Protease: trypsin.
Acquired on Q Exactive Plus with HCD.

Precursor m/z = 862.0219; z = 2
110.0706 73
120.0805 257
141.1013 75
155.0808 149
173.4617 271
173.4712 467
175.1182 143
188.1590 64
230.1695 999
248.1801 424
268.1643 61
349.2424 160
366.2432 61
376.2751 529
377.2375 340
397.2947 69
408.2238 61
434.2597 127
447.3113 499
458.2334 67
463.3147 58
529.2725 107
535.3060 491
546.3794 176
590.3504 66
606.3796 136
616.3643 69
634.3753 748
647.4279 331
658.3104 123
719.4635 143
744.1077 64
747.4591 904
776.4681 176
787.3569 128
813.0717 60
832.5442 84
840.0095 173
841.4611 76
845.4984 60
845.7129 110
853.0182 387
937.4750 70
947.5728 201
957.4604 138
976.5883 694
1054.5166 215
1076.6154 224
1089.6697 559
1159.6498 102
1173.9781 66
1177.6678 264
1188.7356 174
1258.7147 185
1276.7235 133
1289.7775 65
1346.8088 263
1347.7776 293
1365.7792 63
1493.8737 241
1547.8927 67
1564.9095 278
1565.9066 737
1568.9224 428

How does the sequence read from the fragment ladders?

Precursor neutral mass is 1722.029 Da (m/z 862.0219, charge state 2+).

y series from the C-terminal end, starting value H2O + H+ (19.018):
y1 376.2751: +357.2573 = K(+229.16)
y2 447.3113: +71.0362 = A
y3 546.3794: +99.0681 = V
y4 647.4279: +101.0485 = T
y5 776.4681: +129.0402 = E
y7 976.5883: +200.1202 = a mass that would fit L/I + S, or T + V
y8 1089.6697: +113.0814 = L/I
y9 1188.7356: +99.0659 = V
y10 1289.7775: +101.0419 = T
y11 1346.8088: +57.0313 = G
The gap from the last y ion to the whole peptide (MH+) is 376.23, which corresponds to F with the terminal +229.16

From a start of one proton (1.007), the b ions read from the N-terminal end:
b1 377.2375: +376.2302 = F with the terminal +229.16
b2 434.2597: +57.0222 = G
b3 535.3060: +101.0463 = T
b4 634.3753: +99.0693 = V
b5 747.4591: +113.0838 = L/I
b7 947.5728: +200.1137 = a mass that would fit L/I + S, or T + V
b8 1076.6154: +129.0426 = E
b9 1177.6678: +101.0524 = T
b10 1276.7235: +99.0557 = V
b11 1347.7776: +71.0541 = A
Mass difference, last b ion to MH+ minus H2O: 357.25 = K(+229.16)

Together the steps give [+229.1629]-FGTVL[gap 200.1137]ETVAK[+229.1629], with each open stretch written as its mass. L stands for leucine or isoleucine, which have the same mass.

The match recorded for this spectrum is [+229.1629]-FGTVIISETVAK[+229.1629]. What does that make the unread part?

IS weighs 200.116, for the gap of 200.1137.
Calculated mass 1722.033 Da; observed 1722.029 Da.

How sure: high, 99%
Labelled peaks:
| m/z | ion |
|---|---|
| 120.08 | imm F |
| 230.17 | whole tag |
| 349.24 | a1 |
| 376.28 | y1 |
| 377.24 | b1 |
| 434.26 | b2 |
| 447.31 | y2 |
| 535.31 | b3 |
| 546.38 | y3 |
| 606.38 | a4 |
| 616.36 | b4-H2O |
| 634.38 | b4 |
| 647.43 | y4 |
| 719.46 | a5 |
| 747.46 | b5 |
| 776.47 | y5 |
| 845.50 | y6-H2O |
| 853.02 | precursor-H2O^2 |
| 947.57 | b7 |
| 976.59 | y7 |
| 1076.62 | b8 |
| 1089.67 | y8 |
| 1159.65 | b9-H2O |
| 1177.67 | b9 |
| 1188.74 | y9 |
| 1258.71 | b10-H2O |
| 1276.72 | b10 |
| 1289.78 | y10 |
| 1346.81 | y11 |
| 1347.78 | b11 |